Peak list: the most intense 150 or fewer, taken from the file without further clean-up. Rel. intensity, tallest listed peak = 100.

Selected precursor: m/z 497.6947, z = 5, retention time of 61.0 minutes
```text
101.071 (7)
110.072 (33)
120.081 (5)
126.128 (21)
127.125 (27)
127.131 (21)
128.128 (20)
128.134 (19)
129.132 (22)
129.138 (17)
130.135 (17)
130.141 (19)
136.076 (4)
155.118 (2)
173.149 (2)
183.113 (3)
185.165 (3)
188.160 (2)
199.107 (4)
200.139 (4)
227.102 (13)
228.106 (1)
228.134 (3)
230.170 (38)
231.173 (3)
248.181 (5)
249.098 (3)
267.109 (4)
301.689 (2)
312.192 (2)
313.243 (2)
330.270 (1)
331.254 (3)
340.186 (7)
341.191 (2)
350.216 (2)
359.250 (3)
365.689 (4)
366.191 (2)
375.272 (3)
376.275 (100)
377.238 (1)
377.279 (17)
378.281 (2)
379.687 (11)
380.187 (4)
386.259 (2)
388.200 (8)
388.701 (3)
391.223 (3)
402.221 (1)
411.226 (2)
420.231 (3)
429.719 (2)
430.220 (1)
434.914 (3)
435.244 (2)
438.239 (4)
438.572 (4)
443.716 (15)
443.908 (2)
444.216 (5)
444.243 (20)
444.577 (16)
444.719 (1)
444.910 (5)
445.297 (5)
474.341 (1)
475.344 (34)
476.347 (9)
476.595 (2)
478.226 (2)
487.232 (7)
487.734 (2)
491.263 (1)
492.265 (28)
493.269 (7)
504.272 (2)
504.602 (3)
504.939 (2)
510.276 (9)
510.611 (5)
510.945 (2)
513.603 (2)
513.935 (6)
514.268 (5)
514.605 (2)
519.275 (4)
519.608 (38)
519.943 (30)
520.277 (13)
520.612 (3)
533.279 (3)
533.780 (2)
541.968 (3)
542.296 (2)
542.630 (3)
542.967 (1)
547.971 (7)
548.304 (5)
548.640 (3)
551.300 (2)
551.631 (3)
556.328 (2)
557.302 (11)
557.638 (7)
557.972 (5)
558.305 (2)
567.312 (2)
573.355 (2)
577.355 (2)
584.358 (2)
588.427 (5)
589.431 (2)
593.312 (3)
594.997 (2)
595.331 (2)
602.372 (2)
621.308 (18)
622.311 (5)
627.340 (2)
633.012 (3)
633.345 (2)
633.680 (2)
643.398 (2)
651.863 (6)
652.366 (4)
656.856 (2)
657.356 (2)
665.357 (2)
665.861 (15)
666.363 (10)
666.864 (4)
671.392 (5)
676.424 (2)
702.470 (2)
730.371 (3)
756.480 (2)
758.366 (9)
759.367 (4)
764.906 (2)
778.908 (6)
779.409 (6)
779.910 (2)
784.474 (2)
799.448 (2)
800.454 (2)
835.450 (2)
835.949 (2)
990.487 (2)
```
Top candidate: (tmt)-FDEHQSK(tmt)PEILNLVK(tmt) (very high, 99%)
Modified residues: a TMT 6/10/11-plex tag on the N-terminus, a TMT 6/10/11-plex tag on K7 and a TMT 6/10/11-plex tag on K15; Explained intensity: 81%; Order taken from the database: none
Assignments: 376.275 = y1 | 475.344 = y2 | 588.427 = y3 | 702.470 = y4 | 377.238 = b1 | 492.265 = b2 | 621.308 = b3 | 758.366 = b4 | 379.687 = b4^2 | 443.716 = b5^2 | 487.232 = b6^2 | 665.861 = b7^2 | 444.243 = b7^3 | 476.595 = b8^3 | 778.908 = b9^2 | 519.608 = b9^3 | 835.450 = b10^2 | 557.302 = b10^3 | 594.997 = b11^3 | 633.012 = b12^3 | 359.250 = y1-NH3 | 478.226 = b6-H2O^2 | 656.856 = b7-H2O^2 | 593.312 = a3 | 730.371 = a4 | 199.107 = int PE-CO | 200.139 = int LN-CO | 227.102 = int PE | 228.134 = int LN | 249.098 = int EH-H2O | 267.109 = int EH | 340.186 = int PEI | 445.297 = int SK(tmt) | 567.312 = int PEILN | 573.355 = int QSK(tmt) | 584.358 = int K(tmt)PE | 671.392 = int SK(tmt)PE | 101.071 = imm. Q | 110.072 = imm. H | 120.081 = imm. F | 230.170 = tag ion | 126.128 = reporter ion | 127.125 = reporter ion | 127.131 = reporter ion | 128.128 = reporter ion | 128.134 = reporter ion | 129.132 = reporter ion | 129.138 = reporter ion | 130.135 = reporter ion | 130.141 = reporter ion | 228.106 = int PE M+1 | 231.173 = tag ion M+1 | 341.191 = int PEI M+1 | 377.279 = y1 M+1 | 378.281 = y1 M+2 | 380.187 = b4^2 M+1 | 444.216 = b5^2 M+1 | 444.577 = b7^3 M+1 | 444.719 = b5^2 M+2 | 444.910 = b7^3 M+2 | 476.347 = y2 M+1 | 487.734 = b6^2 M+1 | 493.269 = b2 M+1 | 519.943 = b9^3 M+1 | 520.277 = b9^3 M+2 | 520.612 = b9^3 M+3 | 557.638 = b10^3 M+1 | 557.972 = b10^3 M+2 | 558.305 = b10^3 M+3 | 589.431 = y3 M+1 | 595.331 = b11^3 M+1 | 622.311 = b3 M+1 | 633.345 = b12^3 M+1 | 633.680 = b12^3 M+2 | 657.356 = b7-H2O^2 M+1 | 666.363 = b7^2 M+1 | 666.864 = b7^2 M+2 | 759.367 = b4 M+1 | 779.409 = b9^2 M+1 | 779.910 = b9^2 M+2 | 835.949 = b10^2 M+1

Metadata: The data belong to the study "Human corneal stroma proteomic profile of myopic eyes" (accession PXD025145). Sample species: Homo sapiens. Conditions of this sample: run type: fraction series; material: corneal stroma tissue (surgical lenticule); clinical group: myopia; tmt channels: low myopia (3 pools) and high myopia (3 pools); fraction: fraction 14. The protein sample was treated with trypsin for digestion. The instrument in this experiment was Q Exactive; ions were fragmented by HCD.